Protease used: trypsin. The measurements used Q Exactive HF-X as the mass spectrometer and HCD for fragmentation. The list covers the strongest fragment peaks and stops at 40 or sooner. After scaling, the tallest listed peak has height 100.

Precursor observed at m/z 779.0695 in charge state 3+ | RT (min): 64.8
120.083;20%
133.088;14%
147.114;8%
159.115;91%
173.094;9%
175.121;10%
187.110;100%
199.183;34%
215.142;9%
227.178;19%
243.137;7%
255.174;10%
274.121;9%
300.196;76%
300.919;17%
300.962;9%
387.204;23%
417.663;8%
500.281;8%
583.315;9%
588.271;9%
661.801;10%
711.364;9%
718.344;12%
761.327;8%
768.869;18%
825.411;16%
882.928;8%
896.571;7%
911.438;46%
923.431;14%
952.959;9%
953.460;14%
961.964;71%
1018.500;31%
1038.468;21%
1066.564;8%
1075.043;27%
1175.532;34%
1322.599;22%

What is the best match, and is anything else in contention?
SVLLTGDLTLFHDMNGLMMAR
ID confidence: almost certain, 99%

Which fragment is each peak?
Imm-F 120.08
a2 159.12
y1 175.12
b2 187.11
int LL-CO 199.18
int LT 215.14
int LL 227.18
b3 300.20
y10++ 588.27
y11++ 661.80
y12++ 718.34
y13++ 768.87
y14++ 825.41
y15++ 882.93
y16++ 911.44
y8 923.43
y17-H2O++ 952.96
y17-NH3++ 953.46
y17++ 961.96
y18++ 1018.50
y9 1038.47
y19++ 1075.04
y10 1175.53
y11 1322.60

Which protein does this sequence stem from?
2-succinyl-5-enolpyruvyl-6-hydroxy-3-cyclohexene-1-carboxylate synthase (menD, A0AB35FZZ4, Leuconostoc gelidum), residues 422 to 442; the same sequence is also encoded elsewhere (other genes: 1).

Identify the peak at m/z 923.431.
That's y8 at m/z 923.431, in other words the last 8 residues (MNGLMMAR), charge 1+.